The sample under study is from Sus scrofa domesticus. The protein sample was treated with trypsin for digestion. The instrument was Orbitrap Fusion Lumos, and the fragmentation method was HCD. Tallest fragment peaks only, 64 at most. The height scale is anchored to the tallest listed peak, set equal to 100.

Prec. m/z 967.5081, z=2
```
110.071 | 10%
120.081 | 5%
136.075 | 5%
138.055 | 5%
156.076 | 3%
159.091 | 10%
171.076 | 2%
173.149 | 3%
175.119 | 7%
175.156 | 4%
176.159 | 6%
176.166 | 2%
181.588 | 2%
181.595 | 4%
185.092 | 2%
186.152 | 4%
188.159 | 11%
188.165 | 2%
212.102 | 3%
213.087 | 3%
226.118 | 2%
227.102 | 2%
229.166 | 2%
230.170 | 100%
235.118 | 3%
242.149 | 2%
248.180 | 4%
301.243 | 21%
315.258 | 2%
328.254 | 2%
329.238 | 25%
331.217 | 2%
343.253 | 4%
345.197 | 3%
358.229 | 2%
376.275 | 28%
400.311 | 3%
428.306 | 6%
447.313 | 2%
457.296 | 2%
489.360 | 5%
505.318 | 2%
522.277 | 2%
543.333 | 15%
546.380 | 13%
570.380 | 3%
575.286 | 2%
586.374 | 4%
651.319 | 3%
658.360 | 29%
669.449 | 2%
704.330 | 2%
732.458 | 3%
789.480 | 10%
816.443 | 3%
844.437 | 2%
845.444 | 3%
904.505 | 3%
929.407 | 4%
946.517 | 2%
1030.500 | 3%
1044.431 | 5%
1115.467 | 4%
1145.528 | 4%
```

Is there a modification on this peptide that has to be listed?
Yes. Reportable: a TMT 6/10/11-plex tag on the N-terminus, deamidation on N7 and a TMT 6/10/11-plex tag on K13.

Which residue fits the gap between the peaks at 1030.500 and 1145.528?
A gap of 115.028 fits aspartate (D), residue mass 115.027.

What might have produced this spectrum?
(+229.16)-VVDDWAN(+0.98)DGWGLK(+229.16) 95%

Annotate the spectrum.
whole tag (230.170), b4 (658.360), y1 (376.275), b1 (329.238), a1 (301.243), b3 (543.333), y3 (546.380), y5 (789.480), Imm-W (159.091), b2 (428.306), y2 (489.360), b8 (1145.528), y6 (904.505), b7 (1030.500), a5 (816.443), y4 (732.458), a2 (400.311), b5 (844.437)

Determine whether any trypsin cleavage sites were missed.
Zero.

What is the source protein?
Calnexin (CANX, A0A8D1CNX4), residues 447 to 459 (shared; other genes: 6).

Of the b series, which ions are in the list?
b1, b2, b3, b4, b5, b7 and b8.